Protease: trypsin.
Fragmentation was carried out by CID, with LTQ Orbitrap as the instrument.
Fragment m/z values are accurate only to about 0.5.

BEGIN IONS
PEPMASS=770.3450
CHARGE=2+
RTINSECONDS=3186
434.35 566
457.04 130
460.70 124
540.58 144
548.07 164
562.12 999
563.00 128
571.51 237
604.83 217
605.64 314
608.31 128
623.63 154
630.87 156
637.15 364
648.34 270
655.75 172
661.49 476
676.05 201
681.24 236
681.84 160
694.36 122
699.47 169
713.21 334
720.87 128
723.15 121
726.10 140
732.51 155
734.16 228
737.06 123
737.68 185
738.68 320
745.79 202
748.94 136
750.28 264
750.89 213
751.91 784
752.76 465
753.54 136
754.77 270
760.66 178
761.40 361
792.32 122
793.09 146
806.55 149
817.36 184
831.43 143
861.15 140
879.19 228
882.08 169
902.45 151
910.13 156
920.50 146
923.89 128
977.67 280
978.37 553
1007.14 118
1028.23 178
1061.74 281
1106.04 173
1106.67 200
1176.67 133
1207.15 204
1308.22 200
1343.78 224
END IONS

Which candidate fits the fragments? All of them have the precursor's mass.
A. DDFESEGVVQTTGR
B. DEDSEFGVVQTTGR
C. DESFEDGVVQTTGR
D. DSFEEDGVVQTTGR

Choose C, DESFEDGVVQTTGR. Matched b and y ions per candidate: 13 for A, 13 for B, 16 for C and 14 for D.

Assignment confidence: secure
Interpreted peaks: y_4 = 434.35 | y_5 = 562.12 | y_6 = 661.49 | y_8 = 817.36 | y_11++ = 604.83 | y_12++ = 648.34 | y_13++ = 713.21 | b_5 = 608.31 | b_6 = 723.15 | b_8 = 879.19 | b_9 = 978.37 | precursor-H2O++ = 761.40 | y_5 iso1 = 563.00